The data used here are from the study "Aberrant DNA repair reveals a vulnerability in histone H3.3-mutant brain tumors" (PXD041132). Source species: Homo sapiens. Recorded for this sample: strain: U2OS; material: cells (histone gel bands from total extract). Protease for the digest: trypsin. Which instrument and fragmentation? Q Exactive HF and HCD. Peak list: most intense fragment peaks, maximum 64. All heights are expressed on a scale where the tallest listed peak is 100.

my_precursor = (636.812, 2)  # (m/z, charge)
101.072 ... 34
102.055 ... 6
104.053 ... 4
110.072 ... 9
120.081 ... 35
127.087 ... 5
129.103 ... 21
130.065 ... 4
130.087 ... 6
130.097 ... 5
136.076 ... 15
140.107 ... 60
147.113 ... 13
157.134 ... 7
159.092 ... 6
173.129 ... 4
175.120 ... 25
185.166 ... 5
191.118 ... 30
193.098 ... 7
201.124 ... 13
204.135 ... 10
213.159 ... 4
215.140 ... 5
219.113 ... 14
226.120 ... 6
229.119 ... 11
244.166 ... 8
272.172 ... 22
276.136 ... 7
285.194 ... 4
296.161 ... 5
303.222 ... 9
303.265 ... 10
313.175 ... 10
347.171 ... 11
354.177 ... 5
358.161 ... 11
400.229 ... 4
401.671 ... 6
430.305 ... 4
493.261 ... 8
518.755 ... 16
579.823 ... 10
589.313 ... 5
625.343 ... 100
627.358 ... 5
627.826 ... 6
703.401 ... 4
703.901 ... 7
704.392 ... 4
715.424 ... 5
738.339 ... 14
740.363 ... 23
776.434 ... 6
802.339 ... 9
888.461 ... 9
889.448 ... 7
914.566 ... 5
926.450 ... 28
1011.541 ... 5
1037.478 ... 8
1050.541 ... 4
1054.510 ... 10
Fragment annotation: y1 +R (175.120), y2 +P (272.172), y3 +Q (400.229), y5 +PQ (625.343), y5²⁺ (313.175), y6 +D (740.363), y7 +W (926.450), y8 +Q (1054.510), b2 +AF (219.113), b3 +Q (347.171), y8-NH3 (1037.478), y8-H2O²⁺ (518.755), a2 (191.118), internal PQ (226.120), internal FQ (276.136), internal PQQ (354.177), imm(Q) (101.072), imm(F) (120.081), imm(W) (159.092)
Candidates, best first:
- AFQWDPQQPR [confident, 99%]
Formula: C58H81N17O16
Bonds covered: 7 of 9
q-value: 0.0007
Protein: WD repeat-containing protein WRAP73 (WRAP73, Q9P2S5)
Protein positions: 378-387